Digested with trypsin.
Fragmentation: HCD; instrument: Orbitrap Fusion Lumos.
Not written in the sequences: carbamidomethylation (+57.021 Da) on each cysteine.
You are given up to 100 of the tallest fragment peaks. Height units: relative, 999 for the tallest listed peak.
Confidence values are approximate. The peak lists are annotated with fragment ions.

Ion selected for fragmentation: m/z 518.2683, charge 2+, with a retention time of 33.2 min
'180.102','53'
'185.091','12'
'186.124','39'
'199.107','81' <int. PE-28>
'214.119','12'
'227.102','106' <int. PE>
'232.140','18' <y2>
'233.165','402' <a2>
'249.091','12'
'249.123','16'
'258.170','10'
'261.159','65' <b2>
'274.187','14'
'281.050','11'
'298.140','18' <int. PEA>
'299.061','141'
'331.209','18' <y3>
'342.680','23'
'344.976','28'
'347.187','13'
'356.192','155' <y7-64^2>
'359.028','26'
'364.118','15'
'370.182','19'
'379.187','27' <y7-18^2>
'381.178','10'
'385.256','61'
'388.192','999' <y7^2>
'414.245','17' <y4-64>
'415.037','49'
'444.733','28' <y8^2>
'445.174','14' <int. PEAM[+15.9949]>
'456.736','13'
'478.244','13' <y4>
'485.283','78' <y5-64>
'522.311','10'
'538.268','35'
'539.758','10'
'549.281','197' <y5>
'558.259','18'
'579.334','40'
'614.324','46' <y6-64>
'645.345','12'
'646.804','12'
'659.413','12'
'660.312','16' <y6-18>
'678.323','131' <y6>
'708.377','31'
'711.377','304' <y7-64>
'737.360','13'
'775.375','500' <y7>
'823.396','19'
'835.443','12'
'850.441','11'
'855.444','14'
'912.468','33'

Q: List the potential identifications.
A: {"FLPEAM[+15.9949]VGR": 0.99}